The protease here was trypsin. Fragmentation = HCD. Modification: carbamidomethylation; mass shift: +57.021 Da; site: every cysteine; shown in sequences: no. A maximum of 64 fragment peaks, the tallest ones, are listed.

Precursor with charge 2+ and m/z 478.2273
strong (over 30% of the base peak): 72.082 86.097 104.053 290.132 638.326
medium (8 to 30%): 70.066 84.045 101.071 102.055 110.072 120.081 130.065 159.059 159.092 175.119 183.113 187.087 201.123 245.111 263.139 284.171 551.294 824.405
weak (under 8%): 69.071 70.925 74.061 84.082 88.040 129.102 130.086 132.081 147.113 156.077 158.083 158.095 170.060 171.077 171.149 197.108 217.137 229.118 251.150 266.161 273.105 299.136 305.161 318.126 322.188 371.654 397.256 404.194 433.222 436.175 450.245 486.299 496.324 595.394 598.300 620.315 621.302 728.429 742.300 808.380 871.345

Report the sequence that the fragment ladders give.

Precursor record: m/z 478.2273 | charge 2+ | neutral mass 954.440 Da.

Beginning at water plus a proton (19.018), read the y ions from the C-terminus:
y1 175.119: +156.101 = R
y2 322.188: +147.069 = F
y3 450.245: +128.057 = Q
y4 551.294: +101.049 = T
y5 638.326: +87.032 = S
y6 824.405: +186.079 = W
From the last y ion to the whole peptide (MH+): 131.04 = M

The match is MWSTQFR (calculated mass 954.438 Da).

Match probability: 99%
Marked peaks: 175.12 is y1 +R, 322.19 is y2 +F, 450.25 is y3 +Q, 551.29 is y4 +T, 638.33 is y5 +S, 824.41 is y6 +W, 318.13 is b2 +MW, 158.10 is y1-NH3, 305.16 is y2-NH3, 433.22 is y3-NH3, 620.32 is y5-H2O, 621.30 is y5-NH3, 404.19 is y6-NH3^2, 290.13 is a2, 74.06 is imm. T, 84.05 is imm. Q-NH3, 101.07 is imm. Q, 104.05 is imm. M, 120.08 is imm. F, 159.09 is imm. W